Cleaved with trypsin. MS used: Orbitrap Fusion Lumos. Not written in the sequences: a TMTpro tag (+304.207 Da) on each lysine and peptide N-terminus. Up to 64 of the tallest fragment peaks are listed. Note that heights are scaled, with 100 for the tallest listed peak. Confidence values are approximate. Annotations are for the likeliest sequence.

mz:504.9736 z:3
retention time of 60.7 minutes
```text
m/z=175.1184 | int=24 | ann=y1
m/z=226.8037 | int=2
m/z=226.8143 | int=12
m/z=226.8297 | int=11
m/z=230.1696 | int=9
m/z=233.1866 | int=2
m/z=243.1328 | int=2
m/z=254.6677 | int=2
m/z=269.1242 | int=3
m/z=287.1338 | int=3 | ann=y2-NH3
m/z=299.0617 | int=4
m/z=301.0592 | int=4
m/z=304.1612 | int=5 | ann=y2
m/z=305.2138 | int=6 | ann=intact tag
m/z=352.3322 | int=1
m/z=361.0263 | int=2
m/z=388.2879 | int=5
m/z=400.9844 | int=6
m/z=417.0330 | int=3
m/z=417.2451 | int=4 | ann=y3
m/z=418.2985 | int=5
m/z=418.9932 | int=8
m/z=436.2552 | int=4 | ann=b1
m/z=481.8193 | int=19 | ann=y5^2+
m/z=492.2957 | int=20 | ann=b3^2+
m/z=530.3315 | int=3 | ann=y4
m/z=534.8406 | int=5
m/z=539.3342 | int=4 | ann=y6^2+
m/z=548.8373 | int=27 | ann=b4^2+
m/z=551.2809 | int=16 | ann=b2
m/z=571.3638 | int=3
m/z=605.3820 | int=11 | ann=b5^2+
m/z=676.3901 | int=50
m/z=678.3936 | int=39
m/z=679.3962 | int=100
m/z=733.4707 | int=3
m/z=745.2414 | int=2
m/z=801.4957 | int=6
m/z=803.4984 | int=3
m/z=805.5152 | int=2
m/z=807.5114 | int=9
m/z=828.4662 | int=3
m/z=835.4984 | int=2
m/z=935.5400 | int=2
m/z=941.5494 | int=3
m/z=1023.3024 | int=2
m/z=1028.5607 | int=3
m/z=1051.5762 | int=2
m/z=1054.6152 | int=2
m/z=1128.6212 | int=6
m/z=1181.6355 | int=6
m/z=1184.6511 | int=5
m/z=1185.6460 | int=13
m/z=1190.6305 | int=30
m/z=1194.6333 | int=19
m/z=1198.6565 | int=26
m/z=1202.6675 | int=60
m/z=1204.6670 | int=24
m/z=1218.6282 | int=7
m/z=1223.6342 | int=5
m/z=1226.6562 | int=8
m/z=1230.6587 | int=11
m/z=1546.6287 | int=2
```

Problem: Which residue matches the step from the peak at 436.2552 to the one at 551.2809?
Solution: Taking the difference yields 115.0257, in agreement with aspartate (D), residue mass 115.0269.

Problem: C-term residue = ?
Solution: Arginine, i.e. R.

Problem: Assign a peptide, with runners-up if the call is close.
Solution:
#1 MDKLLER, 99%

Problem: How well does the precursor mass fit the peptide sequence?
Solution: The computed m/z is 504.9736; the error is therefore -0.1 ppm.

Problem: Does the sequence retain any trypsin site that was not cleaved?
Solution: 1; cleavage was missed after K3.